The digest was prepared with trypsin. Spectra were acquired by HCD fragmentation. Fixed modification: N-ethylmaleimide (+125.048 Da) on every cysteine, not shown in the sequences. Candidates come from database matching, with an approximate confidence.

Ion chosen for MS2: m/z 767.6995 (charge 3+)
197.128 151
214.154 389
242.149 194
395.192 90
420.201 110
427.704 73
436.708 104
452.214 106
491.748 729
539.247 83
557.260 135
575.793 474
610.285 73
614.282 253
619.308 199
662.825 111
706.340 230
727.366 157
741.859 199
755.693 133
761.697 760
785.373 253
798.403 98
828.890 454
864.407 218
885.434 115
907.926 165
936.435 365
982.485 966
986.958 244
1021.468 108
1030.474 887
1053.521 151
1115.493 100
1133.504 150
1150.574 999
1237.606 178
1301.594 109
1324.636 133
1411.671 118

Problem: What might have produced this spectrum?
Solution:
1) QLSTGSASSASSSPAPSALGHGGMR - near certain

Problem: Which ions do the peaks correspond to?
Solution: a2 214.154, b2 242.149, y4 420.201, y10^2 491.748, y5 557.260, y12^2 575.793, y6 614.282, y13^2 619.308, y14^2 662.825, y15^2 706.340, y7 727.366, y16^2 741.859, parent-H2O^3 761.697, y17^2 785.373, y8 798.403, y18^2 828.890, y19^2 864.407, y9 885.434, y20^2 907.926, y21^2 936.435, y10 982.485, y22^2 986.958, y23-H2O^2 1021.468, y23^2 1030.474, y11 1053.521, b13-H2O 1133.504, y12 1150.574, y13 1237.606, b15-H2O 1301.594, y14 1324.636, y15 1411.671

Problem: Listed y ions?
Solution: y4, y5, y6, y7, y8, y9, y10, y11, y12, y13, y14, y15, y16, y17, y18, y19, y20, y21, y22 and y23.

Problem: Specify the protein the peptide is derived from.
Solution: CAP-Gly domain-containing protein (AAT19DRAFT_13584, A0A2T0ABZ1, Rhodotorula toruloides), residues 293 to 317.